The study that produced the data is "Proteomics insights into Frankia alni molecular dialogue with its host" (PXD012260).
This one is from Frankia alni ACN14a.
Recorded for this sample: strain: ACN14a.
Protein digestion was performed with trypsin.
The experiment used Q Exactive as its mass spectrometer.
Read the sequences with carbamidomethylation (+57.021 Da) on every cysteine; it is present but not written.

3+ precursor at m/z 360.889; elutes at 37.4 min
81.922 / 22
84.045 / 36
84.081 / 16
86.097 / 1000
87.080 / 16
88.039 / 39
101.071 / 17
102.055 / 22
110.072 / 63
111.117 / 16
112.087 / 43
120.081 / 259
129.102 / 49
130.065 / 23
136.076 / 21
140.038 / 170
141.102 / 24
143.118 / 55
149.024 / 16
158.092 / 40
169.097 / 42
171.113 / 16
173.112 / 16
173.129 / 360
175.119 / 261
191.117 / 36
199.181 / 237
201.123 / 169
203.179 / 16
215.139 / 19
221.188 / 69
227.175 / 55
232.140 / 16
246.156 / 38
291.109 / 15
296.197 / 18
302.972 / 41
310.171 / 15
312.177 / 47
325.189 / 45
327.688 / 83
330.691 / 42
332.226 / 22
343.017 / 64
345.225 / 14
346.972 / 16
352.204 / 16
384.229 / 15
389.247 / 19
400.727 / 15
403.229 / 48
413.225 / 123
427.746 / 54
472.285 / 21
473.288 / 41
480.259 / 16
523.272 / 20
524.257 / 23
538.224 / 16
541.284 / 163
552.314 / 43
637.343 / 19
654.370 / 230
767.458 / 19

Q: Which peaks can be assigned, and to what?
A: 175.119 = y1 +R, 312.177 = y2 +H, 413.225 = y3 +T, 541.284 = y4 +Q, 654.370 = y5 +L, 327.688 = y5 2+, 767.458 = y6 +L, 384.229 = y6 2+, 427.746 = y7 2+ +S, 227.175 = b2 +LL, 158.092 = y1-NH3, 523.272 = y4-H2O, 524.257 = y4-NH3, 637.343 = y5-NH3, 296.197 = b3-H2O, 199.181 = a2, 173.129 = LS-CO internal, 201.123 = LS internal, 480.259 = LQTH internal, 84.045 = imm(Q-NH3), 86.097 = imm(L/I), 101.071 = imm(Q), 110.072 = imm(H), 112.087 = imm(R-NH3)

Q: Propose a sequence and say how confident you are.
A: LLSLLQTHR 99%